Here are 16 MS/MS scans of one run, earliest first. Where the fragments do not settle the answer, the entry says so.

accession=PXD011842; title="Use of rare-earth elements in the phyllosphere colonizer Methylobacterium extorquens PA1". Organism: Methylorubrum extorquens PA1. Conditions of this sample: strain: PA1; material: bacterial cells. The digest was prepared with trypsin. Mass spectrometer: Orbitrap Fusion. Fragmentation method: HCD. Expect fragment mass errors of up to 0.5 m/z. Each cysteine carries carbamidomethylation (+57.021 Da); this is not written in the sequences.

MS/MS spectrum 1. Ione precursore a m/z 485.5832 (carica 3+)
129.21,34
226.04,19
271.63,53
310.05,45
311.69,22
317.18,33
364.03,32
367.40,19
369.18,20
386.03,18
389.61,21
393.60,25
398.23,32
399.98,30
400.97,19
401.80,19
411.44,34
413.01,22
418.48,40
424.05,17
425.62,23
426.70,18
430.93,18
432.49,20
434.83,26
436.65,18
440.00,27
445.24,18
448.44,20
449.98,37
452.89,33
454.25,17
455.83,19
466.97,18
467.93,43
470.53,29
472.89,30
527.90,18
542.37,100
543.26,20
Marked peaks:
* 317.18 = y3 +AAR
* 445.24 = y4 +Q
* 393.60 = y7++ +QDP
* 452.89 = y13+++
* 399.98 = b8++
* 454.25 = b4-NH3
* 271.63 = b5++ or y5++
* 448.44 = b9-H2O++ or y9-H2O++
* 542.37 = y5 or b5
Match: VKDQAAGQDPQAAR
Estimated confidence: 90%
Formula: C59H99N21O22

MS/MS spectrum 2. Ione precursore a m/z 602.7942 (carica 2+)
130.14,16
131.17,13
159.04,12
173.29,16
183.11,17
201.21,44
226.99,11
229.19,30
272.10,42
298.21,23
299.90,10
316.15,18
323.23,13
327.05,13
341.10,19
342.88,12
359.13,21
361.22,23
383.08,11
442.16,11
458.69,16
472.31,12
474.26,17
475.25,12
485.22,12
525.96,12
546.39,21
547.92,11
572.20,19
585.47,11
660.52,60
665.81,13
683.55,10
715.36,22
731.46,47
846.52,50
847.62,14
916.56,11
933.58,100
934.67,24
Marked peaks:
* 474.26 = y4
* 229.19 = b2 +EV
* 472.31 = b5 +GEG
* 660.52 = b7 +ST
* 731.46 = b8 +A
* 715.36 = y7-H2O
* 201.21 = a2
Match: EVGEGSTAALDR
Estimated confidence: 85%
Formula: C48H81N15O21

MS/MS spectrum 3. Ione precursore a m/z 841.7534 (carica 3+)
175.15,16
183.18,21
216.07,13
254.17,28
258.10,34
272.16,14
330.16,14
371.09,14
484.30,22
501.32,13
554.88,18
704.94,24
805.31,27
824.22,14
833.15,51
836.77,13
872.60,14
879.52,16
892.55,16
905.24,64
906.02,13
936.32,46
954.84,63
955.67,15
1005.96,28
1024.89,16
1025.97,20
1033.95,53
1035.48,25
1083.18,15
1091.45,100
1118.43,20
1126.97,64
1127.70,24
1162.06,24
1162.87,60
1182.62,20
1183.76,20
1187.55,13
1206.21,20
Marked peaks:
* 175.15 = y1 +R
* 892.55 = y8
* 484.30 = y13+++
* 805.31 = y15++ +SA
* 905.24 = y17++ +EA
* 954.84 = y18++ +V
* 1033.95 = y20++ +GT
* 1091.45 = y21++ +D
* 1126.97 = y22++ +A
* 1162.06 = y23++ +A
* 272.16 = b3 +LSA
* 258.10 = b6++ +ADG
* 1025.97 = b21++
* 183.18 = b2-H2O
* 254.17 = b3-H2O
Match: LSAADGTVEASAETGRDPAHIALDR
Estimated confidence: 90%
Formula: C104H171N33O40

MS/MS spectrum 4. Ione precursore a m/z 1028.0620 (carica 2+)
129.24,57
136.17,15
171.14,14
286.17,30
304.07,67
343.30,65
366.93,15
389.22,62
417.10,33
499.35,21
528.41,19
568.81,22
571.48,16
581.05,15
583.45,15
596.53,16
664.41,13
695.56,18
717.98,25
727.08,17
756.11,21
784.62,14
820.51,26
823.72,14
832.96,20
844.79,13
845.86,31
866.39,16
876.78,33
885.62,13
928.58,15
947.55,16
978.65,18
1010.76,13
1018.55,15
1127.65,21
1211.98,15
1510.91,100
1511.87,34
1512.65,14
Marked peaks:
* 343.30 = y3 +PVK
* 528.41 = y5 +GK
* 1510.91 = y14
* 756.11 = y14++
* 876.78 = y16++ +LK
* 304.07 = b3 +TSD
* 417.10 = b4 +L
* 129.24 = y1-H2O
* 171.14 = b2-H2O
* 286.17 = b3-H2O
* 695.56 = b7-H2O
* 389.22 = a4
* 1511.87 = y14 iso1
Match: TSDLKPAMLVLDQDGKPVK
Estimated confidence: 90%
Formula: C90H155N23O29S; Source protein: DNA-directed RNA polymerase subunit beta' (rpoC, A9W8N9)

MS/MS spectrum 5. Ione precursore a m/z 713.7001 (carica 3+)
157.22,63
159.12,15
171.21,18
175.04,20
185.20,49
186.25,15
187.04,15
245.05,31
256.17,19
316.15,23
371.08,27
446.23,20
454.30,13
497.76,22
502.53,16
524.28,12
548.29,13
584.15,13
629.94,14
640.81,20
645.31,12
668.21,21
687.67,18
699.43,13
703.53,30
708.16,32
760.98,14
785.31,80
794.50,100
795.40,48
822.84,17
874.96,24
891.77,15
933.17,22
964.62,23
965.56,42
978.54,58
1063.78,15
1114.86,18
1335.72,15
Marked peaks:
* 175.04 = y1 +R
* 446.23 = y4 +GTL
* 794.50 = y7 +PNH
* 454.30 = y8++ +I
* 964.62 = y9 +G
* 1063.78 = y10 +V
* 668.21 = y13++ +GDV
* 703.53 = y14++ +A
* 785.31 = y15++ +Y
* 185.20 = b2 +AI
* 256.17 = b3 +A
* 371.08 = b4 +D
* 157.22 = a2
* 795.40 = y7 iso1
Match: AIADEAYAGDVVGIPNHGTLR
Estimated confidence: 99%
Formula: C93H147N27O31; Source protein: Peptide chain release factor 3 (prfC, A0A1S1P0P6)

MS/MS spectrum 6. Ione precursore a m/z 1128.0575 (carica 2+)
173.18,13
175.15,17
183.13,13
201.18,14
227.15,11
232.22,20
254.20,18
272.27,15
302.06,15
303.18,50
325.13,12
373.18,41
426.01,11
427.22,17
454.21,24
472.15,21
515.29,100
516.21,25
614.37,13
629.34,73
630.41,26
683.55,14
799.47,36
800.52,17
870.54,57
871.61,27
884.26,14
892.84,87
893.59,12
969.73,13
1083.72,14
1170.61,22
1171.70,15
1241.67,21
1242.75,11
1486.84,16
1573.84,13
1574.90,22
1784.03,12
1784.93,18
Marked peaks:
* 175.15 = y1 +R
* 232.22 = y2 +G
* 303.18 = y3 +A
* 515.29 = y5 +PD
* 629.34 = y6 +N
* 799.47 = y8 +GL
* 870.54 = y9 +A
* 969.73 = y10 +V
* 1083.72 = y11 +N
* 1170.61 = y12 +S
* 1241.67 = y13 +A
* 1486.84 = y16 +GGM
* 1573.84 = y17 +S
* 1784.03 = y19 +PI
* 892.84 = y19++
* 272.27 = b3 +VAT
* 472.15 = b5 +AE
* 254.20 = b3-H2O
* 325.13 = b4-H2O
* 454.21 = b5-H2O
* 516.21 = y5 iso1
* 630.41 = y6 iso1
* 800.52 = y8 iso1
* 871.61 = y9 iso1
* 1171.70 = y12 iso1
* 1242.75 = y13 iso1
Match: VATAEPISGGMASNVAGLNPDAGR
Estimated confidence: 99%
Formula: C93H155N29O34S; Source protein: M23ase beta-sheet core domain-containing protein (TK0001_1208, A0A2N9AKW4)

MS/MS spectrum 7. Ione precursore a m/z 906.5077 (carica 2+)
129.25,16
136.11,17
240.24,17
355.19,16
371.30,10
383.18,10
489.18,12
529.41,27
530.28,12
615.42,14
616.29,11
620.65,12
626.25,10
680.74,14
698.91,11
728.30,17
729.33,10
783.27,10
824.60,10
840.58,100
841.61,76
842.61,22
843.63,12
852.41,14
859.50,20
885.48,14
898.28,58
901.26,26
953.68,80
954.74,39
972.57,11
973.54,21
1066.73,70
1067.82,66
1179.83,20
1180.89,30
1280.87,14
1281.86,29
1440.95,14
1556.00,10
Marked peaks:
* 529.41 = y5
* 840.58 = y8 +PVD
* 953.68 = y9 +L
* 1066.73 = y10 +I
* 1179.83 = y11 +I
* 1280.87 = y12 +T
* 1440.95 = y13 +C
* 859.50 = b7
* 972.57 = b8 +L
* 240.24 = b2-H2O
* 355.19 = b3-NH3
* 615.42 = b5-H2O
* 728.30 = b6-H2O
* 530.28 = y5 iso1
* 954.74 = y9 iso1
Match: EKNCTIILPVDALVAR
Estimated confidence: 99%
Formula: C79H138N22O24S; Source protein: Phosphoglycerate kinase (pgk, A9W5A7)

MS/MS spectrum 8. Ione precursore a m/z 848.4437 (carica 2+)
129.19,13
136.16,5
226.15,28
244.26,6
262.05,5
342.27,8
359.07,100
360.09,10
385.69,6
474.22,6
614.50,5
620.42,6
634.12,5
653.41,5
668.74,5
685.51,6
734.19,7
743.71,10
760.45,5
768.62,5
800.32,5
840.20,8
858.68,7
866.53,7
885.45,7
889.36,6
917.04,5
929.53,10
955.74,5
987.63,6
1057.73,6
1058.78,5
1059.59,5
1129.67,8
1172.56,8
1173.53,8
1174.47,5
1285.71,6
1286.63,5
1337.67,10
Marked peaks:
* 359.07 = y3 +PQD
* 474.22 = b5
* 866.53 = b9
* 1337.67 = b14
* 342.27 = y3-NH3
* 360.09 = y3 iso1
Match: M[Oxidation]GGVLHALALTTGVPQD
Estimated confidence: 65%
Alternative assignments: DKFARAVASFEDALR, 15%

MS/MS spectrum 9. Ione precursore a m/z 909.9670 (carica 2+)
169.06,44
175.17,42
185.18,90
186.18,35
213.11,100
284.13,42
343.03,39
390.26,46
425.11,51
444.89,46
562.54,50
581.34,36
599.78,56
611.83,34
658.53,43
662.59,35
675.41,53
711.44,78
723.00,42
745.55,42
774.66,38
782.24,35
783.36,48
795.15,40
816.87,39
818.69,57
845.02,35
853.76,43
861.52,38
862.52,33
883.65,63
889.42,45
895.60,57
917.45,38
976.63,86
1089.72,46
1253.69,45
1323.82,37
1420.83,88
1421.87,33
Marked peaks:
* 175.17 = y1 +R
* 390.26 = y4 +GAS
* 562.54 = y6 +GD
* 675.41 = y7 +L
* 774.66 = y8 +V
* 861.52 = y9 +S
* 976.63 = y10 +D
* 1089.72 = y11 +I
* 1323.82 = y13 +AY
* 662.59 = y13++
* 1420.83 = y14 +P
* 853.76 = y17++ +VAD
* 213.11 = b2 +LV
* 284.13 = b3 +A
* 185.18 = a2
* 1421.87 = y14 iso1
Match: LVADPAYIDSVLGDGASR
Estimated confidence: 99%
Formula: C79H127N21O28; Source protein: Tryptophan--tRNA ligase (trpS, Q8RP97)

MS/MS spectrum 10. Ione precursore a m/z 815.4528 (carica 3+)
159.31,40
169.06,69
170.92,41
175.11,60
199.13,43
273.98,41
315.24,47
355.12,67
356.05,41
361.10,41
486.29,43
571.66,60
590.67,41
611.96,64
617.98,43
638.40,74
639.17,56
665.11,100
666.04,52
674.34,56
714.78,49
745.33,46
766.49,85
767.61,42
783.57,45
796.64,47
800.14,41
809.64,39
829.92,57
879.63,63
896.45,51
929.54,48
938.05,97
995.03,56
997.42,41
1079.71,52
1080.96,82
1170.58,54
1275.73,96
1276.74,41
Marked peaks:
* 766.49 = y8
* 879.63 = y9 +L
* 1079.71 = y11 +TV
* 1275.73 = y13 +PV
* 638.40 = y13++
* 361.10 = b4
* 783.57 = b16++
* 175.11 = a2
* 809.64 = precursor-H2O+++
* 767.61 = y8 iso1
* 1276.74 = y13 iso1
Match: SDASPLAASQKIPVTVLTGYLGAGK
Estimated confidence: 90%
Formula: C109H182N28O35

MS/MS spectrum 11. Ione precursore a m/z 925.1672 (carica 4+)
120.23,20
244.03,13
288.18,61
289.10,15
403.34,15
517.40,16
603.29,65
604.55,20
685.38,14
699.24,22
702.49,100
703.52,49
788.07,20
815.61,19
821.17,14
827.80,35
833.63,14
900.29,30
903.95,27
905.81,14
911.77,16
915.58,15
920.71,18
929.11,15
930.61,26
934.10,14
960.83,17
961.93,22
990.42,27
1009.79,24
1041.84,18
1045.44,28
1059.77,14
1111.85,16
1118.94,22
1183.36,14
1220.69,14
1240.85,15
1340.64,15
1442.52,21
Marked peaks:
* 288.18 = y2 +LR
* 403.34 = y3 +D
* 603.29 = y5 +SI
* 702.49 = y6 +V
* 815.61 = y7 +I
* 930.61 = y8 +D
* 833.63 = b7
* 788.07 = b13++
* 1009.79 = b17++
* 1045.44 = b18++ +A
* 1118.94 = b19++ +F
* 1183.36 = b20++ +E
* 1240.85 = b21++ +D
* 827.80 = b21+++
* 1442.52 = b25++
* 685.38 = y6-NH3
* 920.71 = precursor-H2O++++
* 120.23 = imm F
* 703.52 = y6 iso1
Match: VCDTLDEIGDRYHEAQDAFEDCGADIVSIDLR
Estimated confidence: 90%
Formula: C154H237N43O59S2; Source protein: Lysozyme inhibitor LprI N-terminal domain-containing protein (BK022_18735, A0A1S1P1E2)

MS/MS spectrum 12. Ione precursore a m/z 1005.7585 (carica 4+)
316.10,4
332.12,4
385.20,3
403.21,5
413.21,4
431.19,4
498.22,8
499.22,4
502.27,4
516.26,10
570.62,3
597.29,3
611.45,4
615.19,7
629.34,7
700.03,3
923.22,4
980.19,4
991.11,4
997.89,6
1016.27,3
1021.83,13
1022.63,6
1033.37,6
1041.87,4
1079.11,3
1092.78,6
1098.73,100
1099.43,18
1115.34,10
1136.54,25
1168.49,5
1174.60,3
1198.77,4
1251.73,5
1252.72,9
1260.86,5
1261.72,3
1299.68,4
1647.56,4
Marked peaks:
* 1299.68 = y14
* 700.03 = y15++ +V
* 1021.83 = y21++
* 316.10 = b3 +VSE
* 431.19 = b4 +D
* 502.27 = b5 +A
* 615.19 = b6 +L
* 597.29 = b6-H2O
* 403.21 = a4
Match: VSEDALIPVGAEITADHFIPGQFVDVTGTSTGKGFAGGMK
Estimated confidence: 60%

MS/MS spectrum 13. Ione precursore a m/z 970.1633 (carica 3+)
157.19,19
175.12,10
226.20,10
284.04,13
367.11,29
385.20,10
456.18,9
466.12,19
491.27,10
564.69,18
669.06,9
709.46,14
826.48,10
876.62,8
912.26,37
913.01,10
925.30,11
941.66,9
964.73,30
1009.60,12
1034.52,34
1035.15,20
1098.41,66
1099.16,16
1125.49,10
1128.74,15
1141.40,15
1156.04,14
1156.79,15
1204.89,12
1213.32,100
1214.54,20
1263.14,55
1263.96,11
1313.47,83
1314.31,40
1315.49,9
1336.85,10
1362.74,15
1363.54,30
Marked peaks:
* 175.12 = y1 +R
* 876.62 = y16++
* 1034.52 = y19++ +MIA
* 1098.41 = y21++ +GA
* 1156.04 = y22++ +D
* 1213.32 = y23++ +D
* 1313.47 = y25++ +TV
* 1362.74 = y26++ +V
* 284.04 = b3 +SPV
* 385.20 = b4 +T
* 367.11 = b4-H2O
* 157.19 = a2 or y1-H2O
* 912.26 = y17++ or b18++
Match: SPVTVDDGAMIATSFPSFRPTMLALGAR
Estimated confidence: 90%
Formula: C128H206N34O39S2; Source protein: 3-phosphoshikimate 1-carboxyvinyltransferase (aroA, B7KZL6)

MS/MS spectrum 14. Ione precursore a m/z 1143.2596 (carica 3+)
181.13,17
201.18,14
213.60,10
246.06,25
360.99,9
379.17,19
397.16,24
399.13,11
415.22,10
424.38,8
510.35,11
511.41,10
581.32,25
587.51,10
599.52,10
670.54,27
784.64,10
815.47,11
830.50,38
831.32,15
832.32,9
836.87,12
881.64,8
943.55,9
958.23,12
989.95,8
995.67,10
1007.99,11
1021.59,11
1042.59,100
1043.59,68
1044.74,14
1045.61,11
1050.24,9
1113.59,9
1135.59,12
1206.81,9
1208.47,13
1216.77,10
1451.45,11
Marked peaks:
* 246.06 = y2 +AR
* 360.99 = y3 +D
* 181.13 = y3++
* 830.50 = y8
* 1042.59 = y10 +PD
* 670.54 = y13++ +PTV
* 1208.47 = y24++
* 201.18 = b2 +SI
* 599.52 = b6
* 397.16 = b4-H2O
* 510.35 = b5-H2O
* 581.32 = b6-H2O
* 995.67 = b10-H2O
* 415.22 = b4 or y4-NH3
* 831.32 = y8 iso1
* 1043.59 = y10 iso1
Match: SILTLAISDVPHDDPSVIASGPTVPDPSTLADAR
Estimated confidence: 90%
Formula: C149H243N39O53; Source protein: Putative glycerate kinase (O05116)

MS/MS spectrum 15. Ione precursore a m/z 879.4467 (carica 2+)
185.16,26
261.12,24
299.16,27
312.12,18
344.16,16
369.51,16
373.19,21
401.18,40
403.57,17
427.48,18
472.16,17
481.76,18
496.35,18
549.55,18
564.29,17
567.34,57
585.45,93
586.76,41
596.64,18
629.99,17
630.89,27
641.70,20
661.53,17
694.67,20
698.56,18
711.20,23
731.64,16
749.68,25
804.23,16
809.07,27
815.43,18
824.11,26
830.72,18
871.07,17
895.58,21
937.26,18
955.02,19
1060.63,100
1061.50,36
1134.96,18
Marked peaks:
* 1060.63 = y9
* 401.18 = b4
* 585.45 = b6 +LA
* 698.56 = b7 +L
* 344.16 = y2-NH3
* 312.12 = b3-H2O
* 496.35 = b5-H2O
* 567.34 = b6-H2O
* 373.19 = a4
* 1061.50 = y9 iso1
Match: DTIALALPGPEDGFWR
Estimated confidence: 90%
Formula: C81H120N20O24; Source protein: IucA/IucC family protein (Mchl_4056, B7KZS5)

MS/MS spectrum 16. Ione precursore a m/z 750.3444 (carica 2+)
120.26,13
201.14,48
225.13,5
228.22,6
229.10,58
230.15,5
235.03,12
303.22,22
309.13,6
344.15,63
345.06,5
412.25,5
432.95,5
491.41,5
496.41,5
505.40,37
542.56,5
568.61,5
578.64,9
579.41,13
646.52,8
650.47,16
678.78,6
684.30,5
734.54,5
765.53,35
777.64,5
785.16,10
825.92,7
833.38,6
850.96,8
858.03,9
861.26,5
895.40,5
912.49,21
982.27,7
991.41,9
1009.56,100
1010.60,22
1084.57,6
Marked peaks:
* 303.22 = y2 +QR
* 579.41 = y4 +FE
* 650.47 = y5 +A
* 765.53 = y6 +D
* 912.49 = y7 +F
* 1009.56 = y8 +P
* 505.40 = y8++
* 229.10 = b2 +DL
* 344.15 = b3 +D
* 491.41 = b4 +F
* 895.40 = y7-NH3
* 991.41 = y8-H2O
* 496.41 = y8-H2O++
* 833.38 = b7-NH3
* 201.14 = a2
* 120.26 = imm F
* 1010.60 = y8 iso1
Match: DLDFPFDAFEQR
Estimated confidence: 99%
Formula: C69H94N16O22